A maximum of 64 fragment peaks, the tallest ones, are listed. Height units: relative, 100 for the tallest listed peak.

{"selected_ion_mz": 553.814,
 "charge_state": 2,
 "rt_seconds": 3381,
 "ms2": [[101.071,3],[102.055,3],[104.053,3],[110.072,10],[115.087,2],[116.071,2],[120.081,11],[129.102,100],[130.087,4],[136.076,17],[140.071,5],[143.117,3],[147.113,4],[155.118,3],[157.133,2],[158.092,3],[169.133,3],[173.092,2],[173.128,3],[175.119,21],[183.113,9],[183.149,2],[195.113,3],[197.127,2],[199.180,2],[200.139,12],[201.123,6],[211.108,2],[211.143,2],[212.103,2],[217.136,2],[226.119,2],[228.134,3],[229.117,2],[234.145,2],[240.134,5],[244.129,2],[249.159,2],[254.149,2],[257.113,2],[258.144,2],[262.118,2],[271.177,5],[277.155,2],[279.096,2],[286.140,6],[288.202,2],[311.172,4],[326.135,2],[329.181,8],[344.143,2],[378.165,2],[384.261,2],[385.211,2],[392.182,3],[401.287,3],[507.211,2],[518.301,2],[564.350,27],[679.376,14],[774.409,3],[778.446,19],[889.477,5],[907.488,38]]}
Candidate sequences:
- AKEVDYLLR (prob. 50%)
- AKEVDYLIR (prob. 50%)
I/L variants: identical fragment masses.
Identified fragments under the best match: 102.055 [imm E], 136.076 [imm Y], 158.092 [y1-NH3], 175.119 [y1], 183.113 [b2-NH3], 200.139 [b2], 201.123 [int. EV-CO], 211.108 [int. EV-H2O], 229.117 [int. EV], 240.134 [int. KE-H2O], 249.159 [int. YL-CO], 258.144 [int. KE], 271.177 [y2-NH3], 277.155 [int. YL], 279.096 [int. DY], 288.202 [y2], 311.172 [b3-H2O], 326.135 [int. EVD-H2O], 329.181 [b3], 344.143 [int. EVD], 378.165 [int. VDY], 384.261 [y3-NH3], 392.182 [int. DYL], 401.287 [y3], 507.211 [int. EVDY], 564.350 [y4], 679.376 [y5], 778.446 [y6], 889.477 [y7-H2O], 907.488 [y7]

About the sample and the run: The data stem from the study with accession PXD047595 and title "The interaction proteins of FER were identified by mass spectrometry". Biological source: Arabidopsis thaliana. Sample details: genotype: FER-GFP transgenic; treatment: FER-GFP pull-down. The proteins had been digested by trypsin. Acquisition: HCD on Q Exactive Plus.